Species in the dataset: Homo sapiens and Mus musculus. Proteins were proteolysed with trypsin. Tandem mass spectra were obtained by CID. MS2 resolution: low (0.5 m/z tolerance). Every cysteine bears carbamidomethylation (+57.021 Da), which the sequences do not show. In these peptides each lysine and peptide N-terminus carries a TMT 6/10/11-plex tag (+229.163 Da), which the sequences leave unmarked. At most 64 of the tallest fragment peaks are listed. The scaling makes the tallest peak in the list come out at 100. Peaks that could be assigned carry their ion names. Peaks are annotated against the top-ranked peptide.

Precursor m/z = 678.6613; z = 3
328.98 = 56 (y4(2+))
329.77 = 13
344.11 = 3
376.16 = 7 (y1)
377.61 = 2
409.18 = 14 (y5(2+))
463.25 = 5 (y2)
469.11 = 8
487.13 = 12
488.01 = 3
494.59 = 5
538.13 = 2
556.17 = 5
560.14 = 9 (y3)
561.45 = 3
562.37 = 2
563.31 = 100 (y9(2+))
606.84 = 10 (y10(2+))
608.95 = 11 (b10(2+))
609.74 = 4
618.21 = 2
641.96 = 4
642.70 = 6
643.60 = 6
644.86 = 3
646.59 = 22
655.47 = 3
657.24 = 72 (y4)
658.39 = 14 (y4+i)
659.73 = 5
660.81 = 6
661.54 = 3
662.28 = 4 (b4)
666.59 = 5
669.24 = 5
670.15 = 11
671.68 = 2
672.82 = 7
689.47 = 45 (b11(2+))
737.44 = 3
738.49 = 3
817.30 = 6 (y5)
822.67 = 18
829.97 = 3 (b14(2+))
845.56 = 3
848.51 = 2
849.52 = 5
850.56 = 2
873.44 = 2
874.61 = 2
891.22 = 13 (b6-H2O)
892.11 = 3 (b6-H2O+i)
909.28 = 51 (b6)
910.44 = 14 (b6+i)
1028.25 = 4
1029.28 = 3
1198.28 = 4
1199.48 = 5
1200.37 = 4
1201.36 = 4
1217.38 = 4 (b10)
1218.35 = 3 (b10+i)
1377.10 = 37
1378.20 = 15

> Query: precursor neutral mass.
Mass (neutral) 2032.962 Da, computed as (m/z − 1.00728) × 3.

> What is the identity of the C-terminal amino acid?
K, lysine.

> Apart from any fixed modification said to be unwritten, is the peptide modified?
No modification to report.

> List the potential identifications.
- TDSECSPPGGCPPSK (0.99)

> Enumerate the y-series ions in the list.
y1, y2, y3, y4, y5, y9 and y10.

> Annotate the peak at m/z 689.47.
m/z 689.47 is identified as b11(2+), representing the first 11 residues (TDSECSPPGGC), charge 2+.

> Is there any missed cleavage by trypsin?
None present.